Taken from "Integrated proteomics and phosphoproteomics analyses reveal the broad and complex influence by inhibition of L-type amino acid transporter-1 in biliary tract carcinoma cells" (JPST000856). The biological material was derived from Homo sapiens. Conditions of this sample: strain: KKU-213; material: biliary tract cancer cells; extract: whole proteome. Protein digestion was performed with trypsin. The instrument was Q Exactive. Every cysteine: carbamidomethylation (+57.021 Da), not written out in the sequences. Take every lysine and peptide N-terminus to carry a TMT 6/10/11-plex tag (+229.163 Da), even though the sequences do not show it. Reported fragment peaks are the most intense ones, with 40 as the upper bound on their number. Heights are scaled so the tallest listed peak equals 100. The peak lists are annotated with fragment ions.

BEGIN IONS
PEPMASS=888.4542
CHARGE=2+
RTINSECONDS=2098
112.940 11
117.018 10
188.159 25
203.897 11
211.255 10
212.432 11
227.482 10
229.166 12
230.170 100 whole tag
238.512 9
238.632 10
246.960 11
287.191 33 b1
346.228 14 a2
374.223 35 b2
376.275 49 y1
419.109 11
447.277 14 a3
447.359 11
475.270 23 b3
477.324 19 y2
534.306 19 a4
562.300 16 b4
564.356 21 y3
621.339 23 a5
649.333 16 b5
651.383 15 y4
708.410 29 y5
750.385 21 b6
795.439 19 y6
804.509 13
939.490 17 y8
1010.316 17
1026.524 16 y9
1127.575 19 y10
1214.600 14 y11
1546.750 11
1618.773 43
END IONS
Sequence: GSTSSTSGSSGSSTK
Assignment confidence: confident
Other candidates: none close
Elemental formula: C64[13C]8H124N18[15N]2O31
Calculated monoisotopic mass: 1774.8950 Da
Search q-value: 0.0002